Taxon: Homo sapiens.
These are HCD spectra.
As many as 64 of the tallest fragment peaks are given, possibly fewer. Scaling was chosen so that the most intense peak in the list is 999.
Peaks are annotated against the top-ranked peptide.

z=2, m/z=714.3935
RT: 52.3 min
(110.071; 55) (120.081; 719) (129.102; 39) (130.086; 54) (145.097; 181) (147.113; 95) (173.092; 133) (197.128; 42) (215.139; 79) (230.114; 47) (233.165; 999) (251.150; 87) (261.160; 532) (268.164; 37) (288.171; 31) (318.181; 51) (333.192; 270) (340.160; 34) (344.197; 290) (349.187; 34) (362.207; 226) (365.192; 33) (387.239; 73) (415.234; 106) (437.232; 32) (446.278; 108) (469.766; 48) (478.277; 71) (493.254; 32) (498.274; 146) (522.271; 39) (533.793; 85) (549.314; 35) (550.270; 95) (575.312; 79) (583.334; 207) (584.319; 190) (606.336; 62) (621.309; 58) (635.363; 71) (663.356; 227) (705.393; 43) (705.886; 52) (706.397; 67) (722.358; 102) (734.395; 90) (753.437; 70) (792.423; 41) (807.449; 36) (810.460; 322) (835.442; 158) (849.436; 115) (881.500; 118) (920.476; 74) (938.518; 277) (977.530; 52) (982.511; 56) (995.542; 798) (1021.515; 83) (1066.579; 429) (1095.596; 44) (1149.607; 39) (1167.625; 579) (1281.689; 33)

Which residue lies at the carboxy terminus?
Residue: lysine (K).

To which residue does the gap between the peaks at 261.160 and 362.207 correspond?
Gap 101.047: threonine (T), residue mass 101.048.

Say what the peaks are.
{"147.11": "y1+ +K", "333.19": "y2+ +W", "446.28": "y3+ +L", "583.33": "y4+ +H", "753.44": "y6+ +GL", "810.46": "y7+ +G", "881.50": "y8+ +A", "938.52": "y9+ +G", "469.77": "y9++", "995.54": "y10+ +G", "498.27": "y10++", "1066.58": "y11+ +A", "533.79": "y11++", "1167.63": "y12+ +T", "584.32": "y12++", "261.16": "b2+ +FL", "362.21": "b3+ +T", "982.51": "b11+", "1095.60": "b12+ +L", "129.10": "y1-H2O+", "130.09": "y1-NH3+", "1149.61": "y12-H2O+", "575.31": "y12-H2O++", "344.20": "b3-H2O+", "415.23": "b4-H2O+", "233.17": "a2+", "705.39": "precursor-H2O++", "705.89": "precursor-NH3++", "145.10": "int(TA-CO)", "173.09": "int(TA)", "197.13": "int(LT-H2O)", "215.14": "int(LT)", "230.11": "int(TAG)", "251.15": "int(LH)", "365.19": "int(GGLH)", "437.23": "int(HLW)", "110.07": "imm. H", "120.08": "imm. F"}

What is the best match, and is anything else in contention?
* FLTAGGAGGLHLWK: 99%

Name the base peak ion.
You are looking at a2+ at m/z 233.165, which corresponds to the first 2 residues (FL), charge 1+, minus CO.